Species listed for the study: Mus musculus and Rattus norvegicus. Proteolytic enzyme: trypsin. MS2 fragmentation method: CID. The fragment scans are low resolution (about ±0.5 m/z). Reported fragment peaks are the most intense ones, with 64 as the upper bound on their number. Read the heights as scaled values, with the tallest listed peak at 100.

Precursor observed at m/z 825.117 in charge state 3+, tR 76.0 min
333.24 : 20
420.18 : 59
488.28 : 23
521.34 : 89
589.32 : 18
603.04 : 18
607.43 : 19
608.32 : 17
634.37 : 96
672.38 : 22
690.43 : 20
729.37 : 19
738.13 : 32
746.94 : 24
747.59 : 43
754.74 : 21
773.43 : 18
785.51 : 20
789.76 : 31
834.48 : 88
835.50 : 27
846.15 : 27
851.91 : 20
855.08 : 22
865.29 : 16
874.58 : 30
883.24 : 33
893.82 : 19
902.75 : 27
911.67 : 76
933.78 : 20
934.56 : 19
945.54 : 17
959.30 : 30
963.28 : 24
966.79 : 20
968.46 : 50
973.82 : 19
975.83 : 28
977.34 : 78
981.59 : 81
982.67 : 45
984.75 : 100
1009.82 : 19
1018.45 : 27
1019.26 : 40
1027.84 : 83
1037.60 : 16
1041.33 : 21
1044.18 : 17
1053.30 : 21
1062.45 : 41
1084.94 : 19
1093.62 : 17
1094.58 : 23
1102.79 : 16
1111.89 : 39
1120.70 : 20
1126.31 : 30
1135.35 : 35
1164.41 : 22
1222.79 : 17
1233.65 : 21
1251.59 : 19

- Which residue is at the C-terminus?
  That is lysine (K).

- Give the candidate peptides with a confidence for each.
  GFTSLTTTDLTLQLFSLLTSVSK, confident, 99%

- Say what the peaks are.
  333.24,y3
420.18,y4
488.28,b5-H2O
521.34,y5
589.32,b6-H2O
603.04,y11-H2O++
607.43,b6
634.37,y6
690.43,b13++ or b7-H2O
738.13,b14-H2O++
746.94,b14++
747.59,y7
834.48,y8
835.50,y8 iso1
855.08,b16-H2O++
911.67,b17-H2O++
977.34,b18++
981.59,y9
982.67,y9 iso1
984.75,y18++
1027.84,b19++
1037.60,b10
1041.33,y19++
1084.94,y20++
1094.58,y10
1111.89,b21-H2O++
1120.70,b21++
1126.31,y21-H2O++
1135.35,y21++
1164.41,b22++
1222.79,y11
1233.65,b12-H2O
1251.59,b12

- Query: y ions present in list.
  y3, y4, y5, y6, y7, y8, y9, y10, y11, y18, y19, y20 and y21.

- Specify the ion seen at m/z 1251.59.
  The ion b12 accounts for m/z 1251.59: the first 12 residues (GFTSLTTTDLTL), charge 1+.

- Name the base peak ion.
  m/z 984.75 is y18++: the last 18 residues (TTTDLTLQLFSLLTSVSK), charge 2+.

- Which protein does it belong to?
  Protein furry homolog (Fry, E9Q8I9, Mus musculus), residues 2115 to 2137.